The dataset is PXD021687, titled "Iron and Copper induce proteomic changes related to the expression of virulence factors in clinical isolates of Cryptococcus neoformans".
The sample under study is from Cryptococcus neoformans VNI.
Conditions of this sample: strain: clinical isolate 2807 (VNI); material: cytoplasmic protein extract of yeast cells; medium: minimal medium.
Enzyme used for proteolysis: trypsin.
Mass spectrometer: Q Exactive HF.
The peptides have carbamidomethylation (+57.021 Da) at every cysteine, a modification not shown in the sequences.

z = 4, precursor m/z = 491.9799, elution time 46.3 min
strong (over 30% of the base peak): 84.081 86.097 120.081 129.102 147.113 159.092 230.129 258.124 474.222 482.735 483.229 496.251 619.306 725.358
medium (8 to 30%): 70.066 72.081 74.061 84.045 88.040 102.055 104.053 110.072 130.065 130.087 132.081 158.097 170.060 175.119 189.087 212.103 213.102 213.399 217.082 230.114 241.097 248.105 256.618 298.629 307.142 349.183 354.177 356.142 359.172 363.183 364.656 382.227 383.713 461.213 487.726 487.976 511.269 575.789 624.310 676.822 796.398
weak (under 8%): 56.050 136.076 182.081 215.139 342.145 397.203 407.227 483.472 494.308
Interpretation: KMHDTDSEEEIREAFK (99%)
Molecular formula: C82H129N23O31S
Monoisotopic mass: 1963.8946 Da
Precursor error: -2.1 ppm
Explained intensity: 38%
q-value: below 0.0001
Protein: Calmodulin (CNAG_01557, J9VTH9)
Residues the ladder does not order: K1-H3, I11-F15
Peaks accounted for: 74.06 y1^2+; 84.05 imm(E-18); 84.08 imm(K-17); 86.10 imm(L/I); 88.04 imm(D); 102.06 imm(E); 104.05 imm(M); 110.07 imm(H); 120.08 imm(F); 129.10 y1-18; 130.09 y1-17; 147.11 y1; 248.11 b4-17^2+; 256.62 b4^2+; 298.63 b5-17^2+; 307.14 b5^2+; 356.14 b6-17^2+; 364.66 b6^2+; 382.23 y6^2+; 397.20 b3; 487.73 prec-17^4+; 487.98 prec-17^4+ isotope; 511.27 y8^2+; 575.79 y9^2+; 619.31 y10^2+; 676.82 y11^2+